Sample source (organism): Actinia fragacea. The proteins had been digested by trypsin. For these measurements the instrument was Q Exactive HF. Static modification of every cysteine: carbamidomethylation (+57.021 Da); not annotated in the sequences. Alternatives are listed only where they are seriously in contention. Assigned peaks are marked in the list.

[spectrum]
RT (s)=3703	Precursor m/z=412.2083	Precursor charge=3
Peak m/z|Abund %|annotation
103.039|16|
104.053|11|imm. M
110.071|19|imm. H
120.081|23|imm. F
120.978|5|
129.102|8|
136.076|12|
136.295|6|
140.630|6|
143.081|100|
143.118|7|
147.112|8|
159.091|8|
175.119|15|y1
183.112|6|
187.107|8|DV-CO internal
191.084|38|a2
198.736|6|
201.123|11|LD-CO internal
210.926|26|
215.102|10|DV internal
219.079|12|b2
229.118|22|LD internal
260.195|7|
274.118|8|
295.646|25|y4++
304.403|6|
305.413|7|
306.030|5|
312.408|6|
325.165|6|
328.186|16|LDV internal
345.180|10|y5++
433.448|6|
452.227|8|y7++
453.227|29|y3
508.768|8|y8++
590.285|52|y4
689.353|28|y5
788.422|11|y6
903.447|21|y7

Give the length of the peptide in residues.
Residue count: 10.

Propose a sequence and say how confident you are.
SMLDVVHFMR, 0.99

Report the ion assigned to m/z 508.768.
The peak at m/z 508.768 comes from y8++, that is, the last 8 residues (LDVVHFMR), charge 2+.

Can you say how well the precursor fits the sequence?
The calculated value is m/z 412.2072, and the resulting error is +2.6 ppm.